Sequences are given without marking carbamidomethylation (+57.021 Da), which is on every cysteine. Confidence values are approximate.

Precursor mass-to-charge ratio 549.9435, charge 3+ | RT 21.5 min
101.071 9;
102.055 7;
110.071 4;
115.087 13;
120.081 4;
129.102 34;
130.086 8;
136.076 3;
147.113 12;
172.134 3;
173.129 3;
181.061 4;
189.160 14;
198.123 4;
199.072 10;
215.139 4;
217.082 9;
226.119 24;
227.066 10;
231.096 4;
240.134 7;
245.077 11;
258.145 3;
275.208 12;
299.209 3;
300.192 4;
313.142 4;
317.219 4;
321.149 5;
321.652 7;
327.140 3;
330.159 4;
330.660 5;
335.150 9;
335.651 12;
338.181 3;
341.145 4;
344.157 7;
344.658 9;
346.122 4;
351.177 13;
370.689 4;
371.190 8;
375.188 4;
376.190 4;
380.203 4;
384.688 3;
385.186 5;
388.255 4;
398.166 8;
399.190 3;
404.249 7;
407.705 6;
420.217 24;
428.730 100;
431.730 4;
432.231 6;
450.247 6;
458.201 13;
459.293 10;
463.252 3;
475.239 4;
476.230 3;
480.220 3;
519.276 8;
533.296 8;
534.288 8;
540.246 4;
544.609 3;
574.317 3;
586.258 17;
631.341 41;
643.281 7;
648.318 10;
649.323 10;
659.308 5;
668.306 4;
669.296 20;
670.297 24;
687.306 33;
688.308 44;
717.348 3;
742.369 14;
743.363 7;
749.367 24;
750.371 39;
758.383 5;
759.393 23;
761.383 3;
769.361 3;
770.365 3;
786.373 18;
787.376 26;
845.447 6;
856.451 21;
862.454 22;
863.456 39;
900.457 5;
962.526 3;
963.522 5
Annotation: 147.113 y1, 275.208 y2, 404.249 y3, 519.276 y4, 648.318 y5, 749.367 y6, 375.188 y6^2, 862.454 y7, 431.730 y7^2, 458.201 b4, 586.258 b5, 687.306 b6, 344.157 b6^2, 786.373 b7, 129.102 y1-H2O, 130.086 y1-NH3, 758.383 y13-NH3^2, 669.296 b6-H2O, 335.150 b6-H2O^2, 384.688 b7-H2O^2, 659.308 a6, 346.122 internal-TED, 101.071 imm(Q), 102.055 imm(E)
Putative peptide: DRADQTVLTEDEKK, 0.99
Elemental formula: C67H114N20O28 | Calculated mass: 1646.8111 Da | Precursor error: -1.5 ppm | Bond coverage: 10 of 13 | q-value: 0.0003 | From protein: Secretogranin-1 (CHGB, P05060) | Protein's organism: Homo sapiens | Neutral mass: 1646.809 Da

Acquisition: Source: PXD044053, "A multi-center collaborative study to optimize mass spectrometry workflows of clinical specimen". Sample from Homo sapiens. Peptides were produced with trypsin as the protease. Fragmentation used: HCD.